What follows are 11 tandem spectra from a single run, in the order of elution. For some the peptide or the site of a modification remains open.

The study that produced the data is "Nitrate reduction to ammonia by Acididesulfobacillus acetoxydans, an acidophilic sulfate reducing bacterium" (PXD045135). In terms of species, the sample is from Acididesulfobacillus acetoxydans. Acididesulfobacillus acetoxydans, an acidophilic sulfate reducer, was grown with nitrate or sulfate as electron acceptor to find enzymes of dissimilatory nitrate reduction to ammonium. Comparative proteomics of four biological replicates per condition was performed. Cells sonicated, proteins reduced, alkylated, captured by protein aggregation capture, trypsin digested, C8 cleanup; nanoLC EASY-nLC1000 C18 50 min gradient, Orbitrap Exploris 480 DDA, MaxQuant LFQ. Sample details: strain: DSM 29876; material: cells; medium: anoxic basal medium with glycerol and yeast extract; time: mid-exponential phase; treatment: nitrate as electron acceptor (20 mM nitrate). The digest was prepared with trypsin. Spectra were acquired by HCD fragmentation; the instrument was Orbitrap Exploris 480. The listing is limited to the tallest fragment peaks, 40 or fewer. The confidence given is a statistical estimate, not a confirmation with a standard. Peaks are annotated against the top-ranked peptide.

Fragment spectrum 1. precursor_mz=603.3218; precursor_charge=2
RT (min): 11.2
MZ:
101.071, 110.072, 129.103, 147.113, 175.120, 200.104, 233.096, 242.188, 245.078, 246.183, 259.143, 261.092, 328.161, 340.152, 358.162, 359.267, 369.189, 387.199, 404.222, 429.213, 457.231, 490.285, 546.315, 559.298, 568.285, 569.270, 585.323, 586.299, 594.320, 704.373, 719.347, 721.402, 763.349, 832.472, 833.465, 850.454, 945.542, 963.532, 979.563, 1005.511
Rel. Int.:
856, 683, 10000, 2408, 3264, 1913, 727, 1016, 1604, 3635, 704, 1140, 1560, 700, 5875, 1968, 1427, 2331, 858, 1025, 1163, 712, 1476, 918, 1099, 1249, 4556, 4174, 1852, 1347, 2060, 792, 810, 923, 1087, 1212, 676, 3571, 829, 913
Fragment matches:
  147.113 y1 +K
  704.373 y5
  832.472 y6 +K
  945.542 y7 +I
  261.092 b2 +EM
  129.103 y1-H2O
  233.096 a2
  594.320 precursor-H2O²⁺
  101.071 immonium Q
Peptide: EMIKWDQKK, probability 90%
Cleavages seen: 4 of 8 | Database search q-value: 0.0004 | Protein match: Aldehyde oxidase and xanthine dehydrogenase, a/b hammerhead domain protein (DEACI_0301, A0A8S0W9Z3) | Position in protein: 423-431 | Residues whose order the peaks leave open: E1-M2, W5-K8

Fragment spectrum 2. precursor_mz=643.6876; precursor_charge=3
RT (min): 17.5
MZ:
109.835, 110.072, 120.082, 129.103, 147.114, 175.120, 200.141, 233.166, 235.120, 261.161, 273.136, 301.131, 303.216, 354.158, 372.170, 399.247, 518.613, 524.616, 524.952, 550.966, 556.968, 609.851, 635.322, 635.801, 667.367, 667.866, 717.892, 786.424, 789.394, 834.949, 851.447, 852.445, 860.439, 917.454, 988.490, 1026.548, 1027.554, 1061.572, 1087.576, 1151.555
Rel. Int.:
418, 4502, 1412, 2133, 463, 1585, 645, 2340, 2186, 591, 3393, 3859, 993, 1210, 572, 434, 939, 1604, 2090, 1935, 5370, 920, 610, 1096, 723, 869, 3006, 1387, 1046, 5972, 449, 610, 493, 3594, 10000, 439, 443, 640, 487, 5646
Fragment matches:
  175.120 y1 +R
  303.216 y2 +K
  609.851 y10²⁺
  667.367 y11²⁺ +D
  717.892 y12²⁺ +T
  786.424 y13²⁺ +H
  524.616 y13³⁺
  834.949 y14²⁺ +P
  556.968 y14³⁺
  261.161 b2 +FL
  233.166 a2
  635.322 internal PHTDLA
  110.072 immonium H
  120.082 immonium F
  524.952 y13³⁺+i
  667.866 y11²⁺+i
Peptide: FLPHTDLARYPSVEKR, probability 90%
Cleavages seen: 7 of 15 | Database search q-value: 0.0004 | Protein match: Ferredoxin (DEACI_1551, A0A8S0W3F2) | Position in protein: 509-524 | Residues whose order the peaks leave open: F1-L2, L7-E14

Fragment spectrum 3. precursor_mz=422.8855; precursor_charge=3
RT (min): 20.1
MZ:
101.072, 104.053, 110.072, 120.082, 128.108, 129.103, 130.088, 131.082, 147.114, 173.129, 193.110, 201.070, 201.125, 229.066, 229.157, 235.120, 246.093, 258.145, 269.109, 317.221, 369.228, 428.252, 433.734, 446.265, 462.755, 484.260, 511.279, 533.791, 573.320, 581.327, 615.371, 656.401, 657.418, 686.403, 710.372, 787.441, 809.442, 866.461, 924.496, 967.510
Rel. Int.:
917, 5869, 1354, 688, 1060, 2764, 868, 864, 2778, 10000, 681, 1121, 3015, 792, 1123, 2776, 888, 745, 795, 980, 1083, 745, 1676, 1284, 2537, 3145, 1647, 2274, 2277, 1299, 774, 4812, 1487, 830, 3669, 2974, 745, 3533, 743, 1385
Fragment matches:
  147.114 y1 +K
  317.221 y3 +GL
  446.265 y4 +E
  656.401 y6 +PL
  787.441 y7 +M
  924.496 y8 +H
  462.755 y8²⁺
  511.279 y9²⁺ +P
  246.093 b2 +MN
  129.103 y1-H2O
  130.088 y1-NH3
  428.252 y4-H2O
  229.066 b2-NH3
  104.053 immonium M
  110.072 immonium H
Peptide: MNPHMPLEGLK, probability 99%
Cleavages seen: 7 of 10 | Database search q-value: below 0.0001 | Protein match: CaiB/baiF CoA-transferase protein C7orf10 homolog (DEACI_1916, A0A8S0WFQ5) | Position in protein: 1-11 | Residues whose order the peaks leave open: M1-N2, P6-L7, G9-L10
Looks chimeric with: TVVTGVEMFRK (3+, m/z 422.90): b2 201.125, y4 581.327, y5 710.372, y6 809.442, y7 866.461, y8 967.510

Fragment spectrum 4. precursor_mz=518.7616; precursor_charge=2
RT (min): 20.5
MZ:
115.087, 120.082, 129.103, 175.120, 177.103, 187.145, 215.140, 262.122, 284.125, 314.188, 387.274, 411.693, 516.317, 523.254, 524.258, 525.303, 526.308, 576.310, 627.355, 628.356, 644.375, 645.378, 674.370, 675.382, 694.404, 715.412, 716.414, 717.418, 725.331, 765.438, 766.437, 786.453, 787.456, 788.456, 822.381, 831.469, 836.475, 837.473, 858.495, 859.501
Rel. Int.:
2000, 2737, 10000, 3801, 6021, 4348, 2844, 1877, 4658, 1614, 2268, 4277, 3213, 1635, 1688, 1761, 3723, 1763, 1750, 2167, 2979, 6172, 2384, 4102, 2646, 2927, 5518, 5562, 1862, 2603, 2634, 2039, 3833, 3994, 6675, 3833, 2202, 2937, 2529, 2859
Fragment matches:
  725.331 y5
  822.381 y6 +P
  411.693 y6²⁺
  215.140 b2 +IT
  129.103 y1-H2O
  523.254 b5-H2O
  187.145 a2
Peptide: ITPDNWYK, probability 90%
Cleavages seen: 2 of 7 | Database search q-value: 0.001 | Protein match: Molybdate/tungstate-binding protein WtpA (DEACI_1418, A0A8S0X4U6) | Position in protein: 161-168 | Residues whose order the peaks leave open: I1-T2, D4-K8
Looks chimeric with: KIPGEPAAAAQELVR (3+, m/z 517.30): y1 175.120, y3 387.274, y4 516.317, b5 525.303, y5 644.375, y6 715.412

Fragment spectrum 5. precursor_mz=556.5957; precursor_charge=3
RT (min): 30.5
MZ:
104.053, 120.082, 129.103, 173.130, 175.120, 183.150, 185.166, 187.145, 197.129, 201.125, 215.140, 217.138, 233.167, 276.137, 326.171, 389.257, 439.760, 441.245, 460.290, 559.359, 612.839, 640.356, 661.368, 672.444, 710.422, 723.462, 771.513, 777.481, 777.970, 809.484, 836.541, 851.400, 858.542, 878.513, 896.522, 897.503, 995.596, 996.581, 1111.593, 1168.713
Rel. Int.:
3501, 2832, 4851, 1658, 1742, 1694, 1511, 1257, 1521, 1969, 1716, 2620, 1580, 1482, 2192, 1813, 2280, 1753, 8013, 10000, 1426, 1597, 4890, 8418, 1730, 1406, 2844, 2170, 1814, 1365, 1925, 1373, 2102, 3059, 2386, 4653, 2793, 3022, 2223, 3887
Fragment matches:
  175.120 y1 +R
  217.138 a2
  104.053 immonium M
  120.082 immonium F
Peptide: MIFDLTEDHIM[+15.9949]MR, probability 30%; MIFDLTEDHIMM[+15.9949]R, probability 25%; M[+15.9949]IFDLTEDHIMMR, probability 5%; none of these, probability 40%
The fragments leave the site open.
Looks chimeric with: LSGLKPNVSVLVATIR (3+, m/z 556.35): b2 201.125, y4 460.290, y5 559.359, y6 672.444, b7 710.422, y7 771.513, b8 809.484, y8 858.542, b9 896.522

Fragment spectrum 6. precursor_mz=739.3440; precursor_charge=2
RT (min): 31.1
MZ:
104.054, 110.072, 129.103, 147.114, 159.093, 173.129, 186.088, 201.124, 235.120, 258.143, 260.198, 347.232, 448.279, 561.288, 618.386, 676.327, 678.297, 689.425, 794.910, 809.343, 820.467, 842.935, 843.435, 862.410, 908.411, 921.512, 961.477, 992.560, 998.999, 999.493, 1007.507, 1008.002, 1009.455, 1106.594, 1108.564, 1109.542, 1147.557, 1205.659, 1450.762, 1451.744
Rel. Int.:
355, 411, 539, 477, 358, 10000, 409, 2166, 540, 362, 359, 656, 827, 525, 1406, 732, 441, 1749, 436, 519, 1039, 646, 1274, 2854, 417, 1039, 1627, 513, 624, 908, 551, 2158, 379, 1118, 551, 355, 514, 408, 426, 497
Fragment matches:
  676.327 y6
  862.410 y7 +W
  961.477 y8 +V
  1147.557 y9 +W
  159.093 immonium W
Peptide: GEGSWVWDVEGTR, probability 90%
Cleavages seen: 4 of 12 | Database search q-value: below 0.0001 | Protein match: Acetylornithine aminotransferase (argD, A0A8S0W224) | Position in protein: 32-44 | Residues whose order the peaks leave open: G1-S4, D8-R13
Looks chimeric with: SLGSANPHNMVNATMAGLTSLK (3+, m/z 738.71): y1 147.114, b2 201.124, b3 258.143, y2 260.198, y3 347.232, y4 448.279, y6 618.386, y9 921.512, b10 1009.455, y11 1106.594, y12 1205.659

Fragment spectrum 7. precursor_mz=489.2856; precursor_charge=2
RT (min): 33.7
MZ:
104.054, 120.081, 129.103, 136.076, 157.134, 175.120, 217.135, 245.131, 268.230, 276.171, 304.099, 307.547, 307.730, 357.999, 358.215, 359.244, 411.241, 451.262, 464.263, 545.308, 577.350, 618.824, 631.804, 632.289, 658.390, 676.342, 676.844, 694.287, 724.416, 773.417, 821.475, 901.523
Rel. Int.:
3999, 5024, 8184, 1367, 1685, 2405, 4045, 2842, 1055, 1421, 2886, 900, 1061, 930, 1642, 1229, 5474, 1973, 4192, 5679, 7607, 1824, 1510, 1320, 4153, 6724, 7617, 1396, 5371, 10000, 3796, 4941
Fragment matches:
  175.120 y1 +R
  464.263 y4 +AFA
  577.350 y5 +L
  724.416 y6 +F
  821.475 y7 +P
  411.241 y7²⁺
  129.103 a2
  358.215 internal PFL
  120.081 immonium F
Peptide: GVPFLAFAR, probability 99%
Cleavages seen: 5 of 8 | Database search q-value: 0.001 | Protein match: RNA polymerase sigma factor SigI (sigI, A0A8S0XUT5) | Position in protein: 71-79 | Residues whose order the peaks leave open: G1-V2, A6-A8

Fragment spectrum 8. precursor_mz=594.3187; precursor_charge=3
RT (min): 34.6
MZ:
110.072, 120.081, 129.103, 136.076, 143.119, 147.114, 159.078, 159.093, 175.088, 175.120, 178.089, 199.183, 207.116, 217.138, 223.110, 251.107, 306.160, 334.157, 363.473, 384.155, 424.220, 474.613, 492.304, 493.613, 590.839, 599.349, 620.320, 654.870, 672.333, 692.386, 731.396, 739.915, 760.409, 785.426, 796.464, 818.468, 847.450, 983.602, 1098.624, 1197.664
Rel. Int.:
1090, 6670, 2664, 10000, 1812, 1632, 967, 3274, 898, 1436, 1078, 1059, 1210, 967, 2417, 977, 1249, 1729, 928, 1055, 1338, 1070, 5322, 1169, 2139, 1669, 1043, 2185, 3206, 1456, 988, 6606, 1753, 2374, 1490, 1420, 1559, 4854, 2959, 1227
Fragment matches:
  147.114 y1 +K
  983.602 y9
  492.304 y9²⁺
  1098.624 y10 +D
  1197.664 y11 +V
  599.349 y11²⁺
  692.386 y12²⁺ +W
  251.107 b2 +YS
  129.103 y1-H2O
  590.839 y11-NH3²⁺
  223.110 a2
  306.160 internal FW-CO
  334.157 internal FW
  120.081 immonium F
  136.076 immonium Y
  159.093 immonium W
Peptide: YSFWVDPAANKIEIK, probability 90%
Cleavages seen: 6 of 14 | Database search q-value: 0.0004 | Protein match: Large ribosomal subunit protein uL23 (rplW, A0A8S0VVV5) | Position in protein: 26-40 | Residues whose order the peaks leave open: Y1-S2, P7-I14

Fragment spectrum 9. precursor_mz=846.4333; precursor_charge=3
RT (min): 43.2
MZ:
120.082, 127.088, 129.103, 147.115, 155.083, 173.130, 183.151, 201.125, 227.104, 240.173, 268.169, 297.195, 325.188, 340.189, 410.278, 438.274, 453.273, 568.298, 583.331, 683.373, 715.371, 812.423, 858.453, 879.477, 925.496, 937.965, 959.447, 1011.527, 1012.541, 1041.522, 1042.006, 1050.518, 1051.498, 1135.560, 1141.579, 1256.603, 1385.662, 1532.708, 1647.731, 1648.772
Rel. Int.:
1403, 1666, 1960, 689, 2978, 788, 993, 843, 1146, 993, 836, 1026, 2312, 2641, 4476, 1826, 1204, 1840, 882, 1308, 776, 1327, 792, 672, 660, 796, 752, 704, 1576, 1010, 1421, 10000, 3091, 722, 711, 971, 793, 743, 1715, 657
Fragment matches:
  147.115 y1 +K
  683.373 y6
  812.423 y7 +E
  925.496 y8 +L
  1012.541 y9 +S
  1141.579 y10 +E
  1256.603 y11 +D
  1385.662 y12 +E
  1532.708 y13 +F
  1647.731 y14 +D
  1050.518 y18²⁺
  1135.560 y20²⁺ +GI
  155.083 b2 +GP
  268.169 b3 +I
  325.188 b4 +G
  438.274 b5 +I
  129.103 y1-H2O
  201.125 y4-H2O²⁺
  1041.522 y18-H2O²⁺
  1042.006 y18-NH3²⁺
  127.088 a2
  240.173 a3
  297.195 a4
  410.278 a5
  227.104 internal PE
  340.189 internal IPE
  453.273 internal IPEL
  568.298 internal PELID
  715.371 internal PELIDF
  120.082 immonium F
Peptide: GPIGIPELIDFEDESLETYGKSK, probability 99%
Cleavages seen: 14 of 22 | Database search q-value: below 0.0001 | Protein match: CoB--CoM heterodisulfide reductase iron-sulfur subunit D (DEACI_0461, A0A8S0WE39) | Position in protein: 244-266 | Residues whose order the peaks leave open: G1-P2, P6-I9, T18-S22

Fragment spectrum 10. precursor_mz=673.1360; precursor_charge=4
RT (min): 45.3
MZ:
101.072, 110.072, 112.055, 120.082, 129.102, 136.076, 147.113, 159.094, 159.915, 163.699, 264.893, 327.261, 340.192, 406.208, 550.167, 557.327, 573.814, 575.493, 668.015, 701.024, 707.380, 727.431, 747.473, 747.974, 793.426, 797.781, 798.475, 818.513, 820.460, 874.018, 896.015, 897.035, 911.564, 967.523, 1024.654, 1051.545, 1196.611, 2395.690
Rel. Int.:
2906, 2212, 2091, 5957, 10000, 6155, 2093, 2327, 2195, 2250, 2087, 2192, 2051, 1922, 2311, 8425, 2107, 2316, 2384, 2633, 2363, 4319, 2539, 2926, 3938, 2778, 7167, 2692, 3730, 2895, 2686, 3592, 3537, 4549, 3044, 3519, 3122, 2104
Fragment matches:
  147.113 y1 +K
  557.327 y5
  727.431 y7 +GL
  798.475 y8 +A
  911.564 y9 +L
  1024.654 y10 +L
  747.473 y14²⁺
  818.513 y16²⁺ +AA
  129.102 y1-H2O
  874.018 y17-NH3²⁺
  101.072 immonium Q
  136.076 immonium Y
  747.974 y14²⁺+i
Peptide: AKAYQNYSQAAILDKLLAGLPELAK, probability 90%
Cleavages seen: 8 of 24 | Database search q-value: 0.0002 | Protein match: Flotillin, C-terminal domain protein (DEACI_0823, A0A8S0WWC2) | Position in protein: 399-423 | Residues whose order the peaks leave open: A1-Q9, I12-K15, G19-L20, P21-A24

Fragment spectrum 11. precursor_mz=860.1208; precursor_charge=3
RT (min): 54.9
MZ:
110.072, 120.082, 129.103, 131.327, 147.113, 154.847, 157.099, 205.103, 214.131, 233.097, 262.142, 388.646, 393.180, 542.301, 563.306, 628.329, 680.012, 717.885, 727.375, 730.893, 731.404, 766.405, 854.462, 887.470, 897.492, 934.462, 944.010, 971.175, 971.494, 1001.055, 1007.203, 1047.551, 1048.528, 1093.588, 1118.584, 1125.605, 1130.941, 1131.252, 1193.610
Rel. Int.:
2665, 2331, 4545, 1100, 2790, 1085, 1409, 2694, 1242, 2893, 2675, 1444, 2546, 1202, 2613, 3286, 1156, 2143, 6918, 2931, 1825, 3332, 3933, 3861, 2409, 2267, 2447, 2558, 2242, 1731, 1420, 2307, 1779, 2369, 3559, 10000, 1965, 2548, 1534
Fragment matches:
  147.113 y1 +K
  262.142 y2 +D
  393.180 y3 +M
  934.462 y8
  1047.551 y9 +L
  1118.584 y10 +A
  628.329 y11²⁺ +H
  727.375 y13²⁺ +PT
  214.131 b2 +GR
  897.492 b8
  1125.605 b10 +LD
  563.306 b10²⁺
  730.893 b13²⁺ +PTH
  766.405 b14²⁺ +A
  887.470 b16²⁺ +LE
  944.010 b17²⁺ +L
  1093.588 b20²⁺ +IAD
  129.103 y1-H2O
  110.072 immonium H
  120.082 immonium F
Peptide: GRPKPVFDLDPTHALELIADMDK, probability 99%
Cleavages seen: 12 of 22 | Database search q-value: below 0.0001 | Protein match: Methylenetetrahydrofolate reductase (DEACI_0514, A0A8S0X389) | Position in protein: 122-144 | Residues whose order the peaks leave open: G1-R2, P3-D8, L9-D10, P11-T12, I18-D20